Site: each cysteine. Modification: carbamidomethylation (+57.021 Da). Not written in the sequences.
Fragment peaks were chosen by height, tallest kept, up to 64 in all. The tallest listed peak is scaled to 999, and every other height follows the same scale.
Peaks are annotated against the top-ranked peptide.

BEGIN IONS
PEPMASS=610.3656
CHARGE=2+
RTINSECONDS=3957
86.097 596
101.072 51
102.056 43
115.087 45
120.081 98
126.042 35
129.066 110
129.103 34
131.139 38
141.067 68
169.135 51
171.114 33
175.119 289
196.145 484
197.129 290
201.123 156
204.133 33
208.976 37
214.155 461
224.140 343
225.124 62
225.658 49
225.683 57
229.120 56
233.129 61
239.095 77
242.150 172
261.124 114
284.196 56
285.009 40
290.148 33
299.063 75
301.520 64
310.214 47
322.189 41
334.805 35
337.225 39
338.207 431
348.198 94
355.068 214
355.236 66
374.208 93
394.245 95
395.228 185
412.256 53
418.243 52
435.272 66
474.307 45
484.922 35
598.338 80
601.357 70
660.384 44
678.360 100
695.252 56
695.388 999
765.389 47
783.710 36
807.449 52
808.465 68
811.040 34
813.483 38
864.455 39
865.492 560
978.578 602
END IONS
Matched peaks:
175.119 → y1
322.189 → y2
435.272 → y3
598.338 → y4
695.388 → y5
348.198 → y5 2+
808.465 → y6
865.492 → y7
978.578 → y8
242.150 → b2
355.236 → b3
412.256 → b4
418.243 → y3-NH3
678.360 → y5-NH3
224.140 → b2-H2O
225.124 → b2-NH3
337.225 → b3-H2O
338.207 → b3-NH3
394.245 → b4-H2O
395.228 → b4-NH3
101.072 → a1
214.155 → a2
601.357 → precursor-H2O 2+
171.114 → int(LG)
233.129 → int(PY-CO)
261.124 → int(PY)
284.196 → int(LLG)
374.208 → int(LPY)
86.097 → imm L/I
120.081 → imm F
Interpretation: QLLGLPYLFR
Estimated probability: 0.99
Molecular formula: C60H94N14O13; Precursor error: +3.4 ppm; Intensity explained: 70%; Backbone bonds with an ion: 8 of 9; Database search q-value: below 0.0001; Measured neutral mass: 1218.717 Da; Order not fixed by the main ion series: Q1-L2

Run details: Sampled organism(s): Streptomyces peucetius subsp. caesius. Digest: trypsin. Fragment spectra were generated by HCD and measured on Q Exactive HF.